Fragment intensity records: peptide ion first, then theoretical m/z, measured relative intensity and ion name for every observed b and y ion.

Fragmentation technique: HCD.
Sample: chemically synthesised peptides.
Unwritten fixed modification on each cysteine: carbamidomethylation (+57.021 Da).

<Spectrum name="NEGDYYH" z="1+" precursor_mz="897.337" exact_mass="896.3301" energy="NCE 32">
<mz_array>156.077 244.093 319.140 416.141 482.203 579.205 597.230 654.252</mz_array>
<intensity_array>1.00 0.19 0.50 0.43 0.16 0.06 0.04 0.19</intensity_array>
<label>"y1" "b2" "y2" "b4" "y3" "b5" "y4" "y5"</label>
</Spectrum>

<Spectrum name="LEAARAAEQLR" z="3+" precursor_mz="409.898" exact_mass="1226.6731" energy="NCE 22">
<mz_array>243.134 288.203 457.762 493.281 557.802</mz_array>
<intensity_array>0.13 0.01 0.05 1.00 0.50</intensity_array>
<label>"b2" "y2" "y8^2" "y9^2" "y10^2"</label>
</Spectrum>

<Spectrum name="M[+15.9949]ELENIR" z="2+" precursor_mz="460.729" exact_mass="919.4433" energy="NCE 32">
<mz_array>175.119 277.085 288.203 322.690 390.169 402.246 531.289 644.373 773.415</mz_array>
<intensity_array>0.22 0.20 0.11 0.02 0.10 0.36 0.94 1.00 0.29</intensity_array>
<label>"y1" "b2" "y2" "y5^2" "b3" "y3" "y4" "y5" "y6"</label>
</Spectrum>

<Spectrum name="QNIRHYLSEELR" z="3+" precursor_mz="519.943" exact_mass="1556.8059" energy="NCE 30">
<mz_array>175.119 243.109 288.203 317.164 325.180 406.712 417.246 455.237 463.254 512.294 523.767 546.288 601.817 633.320 635.812 649.353 658.359 715.381 746.404 812.416 909.468</mz_array>
<intensity_array>0.13 0.03 0.11 0.05 0.10 0.19 0.11 0.06 0.07 0.05 0.03 0.14 0.11 1.00 0.01 0.25 0.17 0.21 0.39 0.06 0.10</intensity_array>
<label>"y1" "b2" "y2" "y5^2" "b5^2" "b6^2" "y3" "y7^2" "b7^2" "b4" "y8^2" "y4" "y9^2" "y5" "b10^2" "b5" "y10^2" "y11^2" "y6" "b6" "y7"</label>
</Spectrum>

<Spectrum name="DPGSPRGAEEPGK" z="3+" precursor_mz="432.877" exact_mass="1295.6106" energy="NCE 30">
<mz_array>147.113 204.134 213.087 270.108 301.187 357.140 430.230 470.746 514.262 542.773 559.272 591.299 687.331</mz_array>
<intensity_array>0.09 0.08 0.08 0.04 0.43 0.02 0.03 0.29 0.13 1.00 0.01 0.11 0.01</intensity_array>
<label>"y1" "y2" "b2" "b3" "y3" "b4" "y4" "y9^2" "y10^2" "y11^2" "y5" "y12^2" "y7"</label>
</Spectrum>

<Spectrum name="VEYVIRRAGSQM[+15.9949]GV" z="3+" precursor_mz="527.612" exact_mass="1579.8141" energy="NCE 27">
<mz_array>118.086 175.108 229.118 322.143 392.182 489.251 545.793 566.317 595.327 630.346 676.859 703.864 732.375 741.380</mz_array>
<intensity_array>0.11 0.21 0.25 0.04 0.02 0.02 0.02 0.02 0.08 0.55 1.00 0.58 0.61 0.48</intensity_array>
<label>"y1" "y2" "b2" "y3" "b3" "y9^2" "y10^2" "b10^2" "y11^2" "b11^2" "y12^2" "b12^2" "b13^2" "y13^2"</label>
</Spectrum>

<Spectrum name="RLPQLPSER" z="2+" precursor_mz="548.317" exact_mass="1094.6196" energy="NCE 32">
<mz_array>175.119 248.156 270.192 304.162 304.698 413.725 488.246 495.304 601.330 608.388 729.389 792.473 826.442 921.515 939.526</mz_array>
<intensity_array>1.00 0.04 0.23 0.04 0.05 0.19 0.27 0.20 0.12 0.58 0.06 0.07 1.00 0.53 0.54</intensity_array>
<label>"y1" "b4^2" "b2" "y2" "b5^2" "y7^2" "y4" "b4" "y5" "b5" "y6" "b7" "y7" "b8" "y8"</label>
</Spectrum>